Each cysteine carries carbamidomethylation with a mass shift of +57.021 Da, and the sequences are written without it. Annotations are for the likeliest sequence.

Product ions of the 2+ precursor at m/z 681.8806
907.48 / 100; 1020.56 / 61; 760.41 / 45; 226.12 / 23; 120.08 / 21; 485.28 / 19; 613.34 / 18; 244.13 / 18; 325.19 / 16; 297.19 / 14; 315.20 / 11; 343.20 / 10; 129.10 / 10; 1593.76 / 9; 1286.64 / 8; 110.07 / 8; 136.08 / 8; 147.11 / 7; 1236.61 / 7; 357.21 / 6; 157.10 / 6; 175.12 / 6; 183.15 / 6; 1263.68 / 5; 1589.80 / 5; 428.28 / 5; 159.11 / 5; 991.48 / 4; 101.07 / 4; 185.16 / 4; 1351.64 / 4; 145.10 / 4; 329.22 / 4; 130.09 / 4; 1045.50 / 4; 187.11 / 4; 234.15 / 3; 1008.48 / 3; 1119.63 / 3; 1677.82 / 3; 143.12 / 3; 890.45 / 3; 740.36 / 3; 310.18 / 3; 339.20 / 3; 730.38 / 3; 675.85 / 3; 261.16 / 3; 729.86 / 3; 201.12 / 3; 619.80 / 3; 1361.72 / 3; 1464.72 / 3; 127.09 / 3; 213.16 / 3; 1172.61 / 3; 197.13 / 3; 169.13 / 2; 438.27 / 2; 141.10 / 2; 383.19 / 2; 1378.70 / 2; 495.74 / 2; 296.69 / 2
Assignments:
y1 +R: 175.12
y5: 485.28
y6 +Q: 613.34
y7 +F: 760.41
y8 +F: 907.48
y9 +I: 1020.56
y10 +V: 1119.63
y12 +GS: 1263.68
b2 +VG: 157.10
b3 +S: 244.13
b4 +V: 343.20
y8-NH3: 890.45
b3-H2O: 226.12
b4-H2O: 325.19
b5-H2O: 438.27
a2: 129.10
a4: 315.20
int SV-CO: 159.11
int PV-CO: 169.13
int VI-CO: 185.16
int SV: 187.11
int PV: 197.13
int VI: 213.16
int GSVI: 357.21
immonium Q: 101.07
immonium F: 120.08
Call: VGSVIFFQGGPVR 99%
PTMs: none; Precursor mass error: +0.8 ppm; Explained intensity: 72%; Cleavages seen: 9 of 12; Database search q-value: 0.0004; Protein match: beta-N-acetylhexosaminidase (SAMN05444388_102381, A0A1M5J4G6); Species: Flavobacterium johnsoniae; Residues the ladder does not order: G9-V12

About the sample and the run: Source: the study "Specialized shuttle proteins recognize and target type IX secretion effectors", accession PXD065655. The sample is from Flavobacterium johnsoniae. Digested with trypsin. Acquired on Q Exactive Plus. These are deconvoluted peaks, so an ion of higher charge, the precursor included, can appear at its 1+ m/z.